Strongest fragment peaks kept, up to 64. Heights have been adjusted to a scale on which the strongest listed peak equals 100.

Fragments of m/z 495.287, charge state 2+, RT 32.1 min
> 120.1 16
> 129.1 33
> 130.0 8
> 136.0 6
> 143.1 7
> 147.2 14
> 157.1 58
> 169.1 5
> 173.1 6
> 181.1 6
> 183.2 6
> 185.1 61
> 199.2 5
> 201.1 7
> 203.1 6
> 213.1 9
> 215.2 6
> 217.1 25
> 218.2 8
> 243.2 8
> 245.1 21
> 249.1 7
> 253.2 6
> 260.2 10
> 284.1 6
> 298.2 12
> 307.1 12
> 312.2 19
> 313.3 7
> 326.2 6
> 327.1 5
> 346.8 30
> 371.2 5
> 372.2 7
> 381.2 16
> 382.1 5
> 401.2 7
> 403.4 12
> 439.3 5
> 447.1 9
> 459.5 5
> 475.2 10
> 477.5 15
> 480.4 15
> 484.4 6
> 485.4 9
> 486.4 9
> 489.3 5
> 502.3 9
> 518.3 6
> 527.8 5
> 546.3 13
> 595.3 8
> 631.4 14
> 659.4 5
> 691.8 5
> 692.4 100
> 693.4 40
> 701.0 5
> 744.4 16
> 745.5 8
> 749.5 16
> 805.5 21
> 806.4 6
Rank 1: ALIPDVYAK
Confidence: 0.99
Chemical formula: C47H76N10O13; Intensity explained: 56%; Protein: Propeptide PepSY amd peptidase M4 (Ccel_1339, B8I195); Protein positions: 396-404; Taxon: Ruminiclostridium cellulolyticum; Precursor neutral mass: 988.559 Da; Residues whose order the peaks leave open: A1-L2
Interpreted peaks:
129.1	y1-H2O
136.0	imm Y
147.2	y1
157.1	a2
185.1	b2
201.1	y2-NH3
218.2	y2
298.2	b3
346.8	y6^2
381.2	y3
382.1	y3 M+1
403.4	y7^2
480.4	y4
486.4	precursor-H2O^2
595.3	y5
692.4	y6
693.4	y6 M+1
744.4	a7
805.5	y7
806.4	y7 M+1

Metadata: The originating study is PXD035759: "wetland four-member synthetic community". Digest: trypsin. The fragmentation method was HCD, and the measurements were made on LTQ Orbitrap Elite. Low-resolution MS/MS; allow 0.5 m/z on fragment masses.